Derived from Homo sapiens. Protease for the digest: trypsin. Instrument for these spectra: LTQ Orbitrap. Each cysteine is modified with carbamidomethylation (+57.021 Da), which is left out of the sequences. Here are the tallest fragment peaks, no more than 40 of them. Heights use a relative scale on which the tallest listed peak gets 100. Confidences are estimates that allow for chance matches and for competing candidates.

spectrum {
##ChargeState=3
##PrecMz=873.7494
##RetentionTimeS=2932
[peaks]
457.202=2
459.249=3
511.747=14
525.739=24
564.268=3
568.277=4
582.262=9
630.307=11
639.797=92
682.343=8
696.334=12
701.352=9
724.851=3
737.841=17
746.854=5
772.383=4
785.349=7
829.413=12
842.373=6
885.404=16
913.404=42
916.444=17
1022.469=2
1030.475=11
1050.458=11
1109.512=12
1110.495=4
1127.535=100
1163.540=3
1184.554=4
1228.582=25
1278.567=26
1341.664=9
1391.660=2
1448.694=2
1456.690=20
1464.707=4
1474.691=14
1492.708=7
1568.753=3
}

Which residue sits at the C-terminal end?
Lysine, i.e. K.

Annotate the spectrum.
y13 at 1127.535 | b12^2 at 639.797 | b9 at 913.404 | b12 at 1278.567 | y14 at 1228.582 | b10^2 at 525.739 | y16 at 1456.690 | b14-H2O^2 at 737.841 | y11 at 916.444 | a9 at 885.404 | b14-H2O at 1474.691 | b13^2 at 696.334 | y13-H2O at 1109.512 | y10 at 829.413 | y7 at 630.307 | b10 at 1050.458 | y12 at 1030.475 | y8 at 701.352 | y15 at 1341.664 | b7 at 785.349 | b14 at 1492.708 | b8 at 842.373 | b14^2 at 746.854 | y13-NH3 at 1110.495 | a14 at 1464.707 | y9 at 772.383 | y13^2 at 564.268 | b11 at 1163.540 | y5 at 459.249 | b13 at 1391.660 | a10 at 1022.469 | b9^2 at 457.202

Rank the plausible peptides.
SRSHTSEGAHLDITPNSGAAGNSAGPK
Match confidence: 0.99
Competing matches: none found